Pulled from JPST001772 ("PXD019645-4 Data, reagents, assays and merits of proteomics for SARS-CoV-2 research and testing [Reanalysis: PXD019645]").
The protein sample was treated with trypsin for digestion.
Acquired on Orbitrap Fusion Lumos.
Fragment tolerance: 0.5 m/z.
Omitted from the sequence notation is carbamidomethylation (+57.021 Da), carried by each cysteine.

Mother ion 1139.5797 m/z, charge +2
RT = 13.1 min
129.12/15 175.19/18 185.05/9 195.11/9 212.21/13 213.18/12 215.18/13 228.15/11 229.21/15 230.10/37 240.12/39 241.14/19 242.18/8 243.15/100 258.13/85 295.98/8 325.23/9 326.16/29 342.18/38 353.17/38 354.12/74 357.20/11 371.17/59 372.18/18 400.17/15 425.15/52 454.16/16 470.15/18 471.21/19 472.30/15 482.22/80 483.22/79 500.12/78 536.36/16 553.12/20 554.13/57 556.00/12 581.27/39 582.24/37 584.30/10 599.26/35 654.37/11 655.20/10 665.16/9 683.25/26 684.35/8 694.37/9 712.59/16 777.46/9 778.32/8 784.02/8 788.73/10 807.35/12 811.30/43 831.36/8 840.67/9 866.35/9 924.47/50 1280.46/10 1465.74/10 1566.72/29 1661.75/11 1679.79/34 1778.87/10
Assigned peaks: 175.19 [y1] | 425.15 [y3] | 554.13 [y4] | 683.25 [y5] | 811.30 [y6] | 924.47 [y7] | 584.30 [y9++] | 1280.46 [y10] | 1465.74 [y12] | 1566.72 [y13] | 784.02 [y13++] | 1679.79 [y14] | 840.67 [y14++] | 1778.87 [y15] | 258.13 [b2] | 371.17 [b3] | 500.12 [b4] | 599.26 [b5] | 665.16 [y5-H2O] | 1661.75 [y14-H2O] | 831.36 [y14-H2O++] | 240.12 [b2-H2O] | 353.17 [b3-H2O] | 354.12 [b3-NH3] | 482.22 [b4-H2O] | 581.27 [b5-H2O] | 694.37 [b6-H2O] | 866.35 [b8-H2O] | 230.10 [a2] | 372.18 [b3 isotope]
Best match: QELEVLTANIQDLKEEYSR
Est. probability: 0.99
Precursor error: -1.8 ppm | Backbone bonds with an ion: 14 of 18 | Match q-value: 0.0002 | Precursor neutral mass: 2277.145 Da | Order not fixed by the main ion series: Q1-E2, A8-N9, Q11-D12, Y17-S18